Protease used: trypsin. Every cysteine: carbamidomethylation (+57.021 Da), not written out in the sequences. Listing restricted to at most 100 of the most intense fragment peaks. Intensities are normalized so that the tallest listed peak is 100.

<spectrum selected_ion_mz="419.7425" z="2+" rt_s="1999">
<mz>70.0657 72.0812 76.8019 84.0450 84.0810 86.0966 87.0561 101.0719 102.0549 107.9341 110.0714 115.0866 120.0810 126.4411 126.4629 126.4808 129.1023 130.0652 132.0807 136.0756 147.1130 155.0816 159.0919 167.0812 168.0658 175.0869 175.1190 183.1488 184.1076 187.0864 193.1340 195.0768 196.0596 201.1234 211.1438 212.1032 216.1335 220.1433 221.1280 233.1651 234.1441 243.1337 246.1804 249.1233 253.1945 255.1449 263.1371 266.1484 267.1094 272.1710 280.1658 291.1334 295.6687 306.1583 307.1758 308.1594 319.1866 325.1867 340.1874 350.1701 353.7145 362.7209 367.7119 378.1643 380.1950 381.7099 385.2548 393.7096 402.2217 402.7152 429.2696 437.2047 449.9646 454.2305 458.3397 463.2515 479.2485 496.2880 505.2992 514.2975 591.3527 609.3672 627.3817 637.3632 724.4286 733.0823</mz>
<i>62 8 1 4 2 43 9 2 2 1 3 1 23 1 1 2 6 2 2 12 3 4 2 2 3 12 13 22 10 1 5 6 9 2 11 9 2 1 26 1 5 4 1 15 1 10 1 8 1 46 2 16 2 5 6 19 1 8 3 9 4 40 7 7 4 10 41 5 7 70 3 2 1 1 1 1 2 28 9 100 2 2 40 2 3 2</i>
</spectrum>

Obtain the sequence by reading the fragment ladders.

For the precursor at m/z 419.7425 in charge state 2+, the neutral mass is 837.470 Da.

y series, C-terminal end first, starting from the mass of water plus a proton (19.018):
y1 175.1190: +156.1012 = R
y2 272.1710: +97.0520 = P
y3 385.2548: +113.0838 = L/I
y4 514.2975: +129.0427 = E
y5 627.3817: +113.0842 = L/I
y6 724.4286: +97.0469 = P
Gap between the last y ion and the whole peptide (MH+): 114.05 = N

Take a proton (1.007) as the start and read the b series from the N-terminus:
b2 212.1032: +211.0959 = a gap (could be N + P, in either order)
b3 325.1867: +113.0835 = L/I
b4 454.2305: +129.0438 = E
From the last b ion to the whole peptide (MH+ - H2O): 366.24 = an unresolved gap

The peptide assignment is NPLELPR, for which the calculated mass is 837.471 Da. Telling L from I takes more than these masses.

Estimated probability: 99%
Identified fragments: imm. P (70.0657); imm. E-H2O (84.0450); imm. L/I (86.0966); a1 (87.0561); imm. E (102.0549); y1 (175.1190); internal-PL-CO (183.1488); a2 (184.1076); b2-NH3 (195.0768); internal-PL (211.1438); b2 (212.1032); internal-LE (243.1337); y2-NH3 (255.1449); y2 (272.1710); b3-H2O (307.1758); b3-NH3 (308.1594); b3 (325.1867); internal-PLE (340.1874); y6-H2O²⁺ (353.7145); y6²⁺ (362.7209); y3 (385.2548); b4-NH3 (437.2047); b4 (454.2305); y4-H2O (496.2880); y4 (514.2975); y5-H2O (609.3672); y5 (627.3817); y6 (724.4286)